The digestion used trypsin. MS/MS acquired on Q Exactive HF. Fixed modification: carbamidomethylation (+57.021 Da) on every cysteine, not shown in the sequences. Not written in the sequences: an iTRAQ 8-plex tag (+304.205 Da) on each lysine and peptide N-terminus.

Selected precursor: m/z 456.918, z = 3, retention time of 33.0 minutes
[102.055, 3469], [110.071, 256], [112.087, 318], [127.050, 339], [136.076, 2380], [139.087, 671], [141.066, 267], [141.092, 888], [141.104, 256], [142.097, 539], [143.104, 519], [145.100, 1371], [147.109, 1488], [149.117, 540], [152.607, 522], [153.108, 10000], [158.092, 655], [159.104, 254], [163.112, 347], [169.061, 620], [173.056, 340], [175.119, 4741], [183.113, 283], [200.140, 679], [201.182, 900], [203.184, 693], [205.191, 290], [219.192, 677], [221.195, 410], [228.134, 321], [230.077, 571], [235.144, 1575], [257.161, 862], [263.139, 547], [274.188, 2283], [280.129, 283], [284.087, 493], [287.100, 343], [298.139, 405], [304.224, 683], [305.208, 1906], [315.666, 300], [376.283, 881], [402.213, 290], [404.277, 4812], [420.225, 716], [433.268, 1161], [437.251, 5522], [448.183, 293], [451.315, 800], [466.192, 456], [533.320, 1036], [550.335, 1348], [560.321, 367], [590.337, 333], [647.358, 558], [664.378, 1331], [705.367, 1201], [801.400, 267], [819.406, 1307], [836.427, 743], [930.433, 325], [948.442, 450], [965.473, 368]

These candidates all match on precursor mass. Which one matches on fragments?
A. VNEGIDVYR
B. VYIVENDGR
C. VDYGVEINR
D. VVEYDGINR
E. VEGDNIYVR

Option E, VEGDNIYVR. Ion types: b and y; matched: 5 for A, 3 for B, 3 for C, 3 for D and 12 for E.

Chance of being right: 99%
Explained peaks: y1 (175.119); y2 (274.188); y3 (437.251); y4 (550.335); y5 (664.378); y7 (836.427); y8 (965.473); b1 (404.277); b2 (533.320); b3 (590.337); b4 (705.367); b5 (819.406); y1-NH3 (158.092); y2-NH3 (257.161); y3-NH3 (420.225); y5-NH3 (647.358); y8-NH3 (948.442); b5-H2O (801.400); a1 (376.283); internal GD (173.056); internal NI-CO (200.140); internal NI (228.134); internal DN (230.077); internal YV-CO (235.144); internal YV (263.139); internal GDN (287.100); E immonium (102.055); R-NH3 immonium (112.087); Y immonium (136.076)